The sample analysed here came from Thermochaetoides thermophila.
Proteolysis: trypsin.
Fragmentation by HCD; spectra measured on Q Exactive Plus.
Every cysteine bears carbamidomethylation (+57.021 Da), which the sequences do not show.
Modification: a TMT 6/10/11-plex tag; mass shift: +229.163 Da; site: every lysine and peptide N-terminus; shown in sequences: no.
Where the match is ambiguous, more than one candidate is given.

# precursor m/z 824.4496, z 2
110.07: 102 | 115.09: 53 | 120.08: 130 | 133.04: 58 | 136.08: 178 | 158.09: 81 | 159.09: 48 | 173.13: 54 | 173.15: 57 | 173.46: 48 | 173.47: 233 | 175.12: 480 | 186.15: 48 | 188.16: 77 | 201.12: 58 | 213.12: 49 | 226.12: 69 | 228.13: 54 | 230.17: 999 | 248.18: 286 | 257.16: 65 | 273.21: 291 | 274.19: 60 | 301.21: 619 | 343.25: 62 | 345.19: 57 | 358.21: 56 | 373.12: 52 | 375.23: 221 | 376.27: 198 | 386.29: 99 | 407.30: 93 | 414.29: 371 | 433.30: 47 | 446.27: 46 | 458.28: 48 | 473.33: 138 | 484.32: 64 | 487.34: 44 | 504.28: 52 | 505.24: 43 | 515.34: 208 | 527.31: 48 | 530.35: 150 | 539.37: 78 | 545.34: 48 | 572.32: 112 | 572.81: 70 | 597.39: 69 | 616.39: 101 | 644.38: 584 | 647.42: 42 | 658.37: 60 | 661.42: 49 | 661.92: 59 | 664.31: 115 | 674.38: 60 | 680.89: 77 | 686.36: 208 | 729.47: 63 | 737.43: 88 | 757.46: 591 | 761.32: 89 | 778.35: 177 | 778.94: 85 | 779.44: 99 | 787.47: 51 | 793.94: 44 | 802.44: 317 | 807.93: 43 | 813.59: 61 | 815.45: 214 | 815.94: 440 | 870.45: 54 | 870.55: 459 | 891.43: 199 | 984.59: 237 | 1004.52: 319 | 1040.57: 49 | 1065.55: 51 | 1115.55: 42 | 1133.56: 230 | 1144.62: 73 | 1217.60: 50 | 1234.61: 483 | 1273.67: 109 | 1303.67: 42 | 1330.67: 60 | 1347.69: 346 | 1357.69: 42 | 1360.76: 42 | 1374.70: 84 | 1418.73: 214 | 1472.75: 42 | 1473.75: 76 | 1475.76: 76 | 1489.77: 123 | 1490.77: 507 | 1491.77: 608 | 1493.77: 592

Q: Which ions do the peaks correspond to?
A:
y1 +R	175.12
y2 +V	274.19
y3 +T	375.23
y4 +E	504.28
y5 +C	664.31
y6 +N	778.35
y7 +L	891.43
y8 +L	1004.52
y9 +E	1133.56
y10 +T	1234.61
y11 +L	1347.69
b1 +A	301.21
b2 +L	414.29
b3 +T	515.34
b4 +E	644.38
b5 +L	757.46
b6 +L	870.55
b7 +N	984.59
b8 +C	1144.62
b9 +E	1273.67
b10 +T	1374.70
y1-NH3	158.09
y2-NH3	257.16
y3-NH3	358.21
y6-NH3	761.32
y9-H2O	1115.55
y11-NH3	1330.67
b10-NH3	1357.69
a1	273.21
a2	386.29
a3	487.34
a4	616.39
a5	729.47
prec-H2O^2+	815.45
prec-NH3^2+	815.94
internal-TV-CO	173.13
internal-TV	201.12
internal-LN	228.13
imm. C(cam)	133.04
tag ion	230.17

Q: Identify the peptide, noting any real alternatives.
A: ALTELLNCETVR [99%]

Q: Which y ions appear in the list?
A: y1, y2, y3, y4, y5, y6, y7, y8, y9, y10 and y11.

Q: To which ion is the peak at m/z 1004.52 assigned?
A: The signal at m/z 1004.52 corresponds to y8, namely the last 8 residues (LLNCETVR), charge 1+.

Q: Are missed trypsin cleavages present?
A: Missed sites: 0.

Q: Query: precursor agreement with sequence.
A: The deviation from the calculated m/z of 824.4505 is -1.1 ppm.